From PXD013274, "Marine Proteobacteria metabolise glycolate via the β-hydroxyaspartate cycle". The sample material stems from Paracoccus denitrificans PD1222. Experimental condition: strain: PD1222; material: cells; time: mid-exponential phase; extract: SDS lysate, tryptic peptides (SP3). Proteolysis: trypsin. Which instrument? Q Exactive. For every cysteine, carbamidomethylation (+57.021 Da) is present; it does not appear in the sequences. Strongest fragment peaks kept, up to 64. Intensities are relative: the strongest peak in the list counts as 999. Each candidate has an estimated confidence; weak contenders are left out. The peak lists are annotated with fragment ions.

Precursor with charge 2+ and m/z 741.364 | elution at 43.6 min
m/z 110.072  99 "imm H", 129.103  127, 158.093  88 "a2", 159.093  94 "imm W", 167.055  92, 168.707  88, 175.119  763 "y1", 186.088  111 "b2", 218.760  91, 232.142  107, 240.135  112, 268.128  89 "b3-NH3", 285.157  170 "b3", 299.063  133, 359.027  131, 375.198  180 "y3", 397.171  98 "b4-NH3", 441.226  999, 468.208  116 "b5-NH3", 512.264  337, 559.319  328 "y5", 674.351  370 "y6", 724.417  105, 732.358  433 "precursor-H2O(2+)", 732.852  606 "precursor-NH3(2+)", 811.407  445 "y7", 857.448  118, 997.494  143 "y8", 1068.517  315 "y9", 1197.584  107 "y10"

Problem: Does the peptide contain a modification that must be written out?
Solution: Negative.

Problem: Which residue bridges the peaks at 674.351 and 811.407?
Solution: The residue matching the gap of 137.056 is histidine (H), residue mass 137.059.

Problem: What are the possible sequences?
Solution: QGVEAWHDAIAER, probability 0.99

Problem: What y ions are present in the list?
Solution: y1, y3, y5, y6, y7, y8, y9 and y10.

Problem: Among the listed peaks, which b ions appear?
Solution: b2 and b3.